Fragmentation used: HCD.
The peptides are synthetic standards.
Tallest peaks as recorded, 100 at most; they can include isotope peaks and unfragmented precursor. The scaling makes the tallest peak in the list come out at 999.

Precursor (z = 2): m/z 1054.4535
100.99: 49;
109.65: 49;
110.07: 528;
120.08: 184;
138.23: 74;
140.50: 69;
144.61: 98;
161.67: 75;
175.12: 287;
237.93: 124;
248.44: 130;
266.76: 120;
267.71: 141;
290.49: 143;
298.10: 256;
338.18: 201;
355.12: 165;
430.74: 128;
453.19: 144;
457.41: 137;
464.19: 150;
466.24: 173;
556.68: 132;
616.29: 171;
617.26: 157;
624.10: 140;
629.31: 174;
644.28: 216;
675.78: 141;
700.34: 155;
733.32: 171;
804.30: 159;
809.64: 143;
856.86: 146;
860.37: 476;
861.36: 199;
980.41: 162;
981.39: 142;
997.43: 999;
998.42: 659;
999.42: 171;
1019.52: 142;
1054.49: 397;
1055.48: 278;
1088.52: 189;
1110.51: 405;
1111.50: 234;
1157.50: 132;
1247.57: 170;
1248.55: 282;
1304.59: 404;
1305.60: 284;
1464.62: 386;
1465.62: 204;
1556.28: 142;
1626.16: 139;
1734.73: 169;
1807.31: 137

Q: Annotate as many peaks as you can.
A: 997.43 = y7, 110.07 = immonium H, 860.37 = y6, 1110.51 = y8, 1304.59 = y10, 1464.62 = y11, 175.12 = y1, 1305.60 = y10+i, 1248.55 = b11, 298.10 = int. HC[Carbamidomethyl], 1111.50 = y8+i, 644.28 = b6, 1465.62 = y11+i, 338.18 = y2, 120.08 = immonium F, 629.31 = y4, 466.24 = y3, 616.29 = a6, 1247.57 = y9, 355.12 = int. HC[Carbamidomethyl]G, 980.41 = y7-NH3, 804.30 = b7, 700.34 = y5, 856.86 = y13-NH3(2+)

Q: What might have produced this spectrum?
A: FSGSQHC[Carbamidomethyl]GHIHC[Carbamidomethyl]AYQYR
ID confidence: 99%
Not ruled out: none in contention

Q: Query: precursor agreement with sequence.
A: We calculate m/z 1054.4523, so the error is +1.1 ppm.

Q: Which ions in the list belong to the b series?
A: b6, b7 and b11.

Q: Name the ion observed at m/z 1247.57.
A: The ion at m/z 1247.57 is y9, corresponding to the last 9 residues (HIHCAYQYR), charge 1+.

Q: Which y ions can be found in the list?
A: y1, y2, y3, y4, y5, y6, y7, y8, y9, y10 and y11.